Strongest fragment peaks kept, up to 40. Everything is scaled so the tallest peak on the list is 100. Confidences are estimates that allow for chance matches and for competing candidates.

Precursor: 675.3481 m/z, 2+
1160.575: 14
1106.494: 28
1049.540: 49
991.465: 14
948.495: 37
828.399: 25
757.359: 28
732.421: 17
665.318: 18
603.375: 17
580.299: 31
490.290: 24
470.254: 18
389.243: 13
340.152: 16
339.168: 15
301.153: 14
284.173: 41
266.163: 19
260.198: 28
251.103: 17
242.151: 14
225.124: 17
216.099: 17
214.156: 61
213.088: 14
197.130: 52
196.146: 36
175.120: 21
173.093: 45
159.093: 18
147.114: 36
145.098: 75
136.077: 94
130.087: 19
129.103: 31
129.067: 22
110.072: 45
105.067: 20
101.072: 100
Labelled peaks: 101.072 = imm Q, 129.103 = y1-H2O, 130.087 = y1-NH3, 145.098 = a2, 147.114 = y1, 173.093 = b2, 260.198 = y2, 301.153 = b3, 389.243 = y3, 490.290 = y4, 580.299 = y10-H2O²⁺, 603.375 = y5, 732.421 = y6, 948.495 = y8, 1049.540 = y9, 1160.575 = y10-NH3
First choice: TAQTSEELTELK
P(correct): 99%
Other contenders: none
Mods: none; Elemental formula: C56H96N14O24; Mass error: +7.0 ppm; Cleavages seen: 9 of 11; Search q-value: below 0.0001; Organism: Candida albicans; Measured neutral mass: 1348.682 Da; Residues whose order the peaks leave open: T1-A2, S5-E6
Probably co-isolated: QIDYASAEWHK (2+, m/z 674.32): 242.151 = b2, 284.173 = y2, 470.254 = y3, 828.399 = y7, 991.465 = y8, 1106.494 = y9

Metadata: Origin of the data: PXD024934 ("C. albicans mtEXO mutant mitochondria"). Derived from Candida albicans. The sample: material: isolated mitochondria; extract: FASP trypsin digest. The proteins were cleaved with trypsin. Mass spectrometer: LTQ Orbitrap Elite. Fragmentation method: HCD.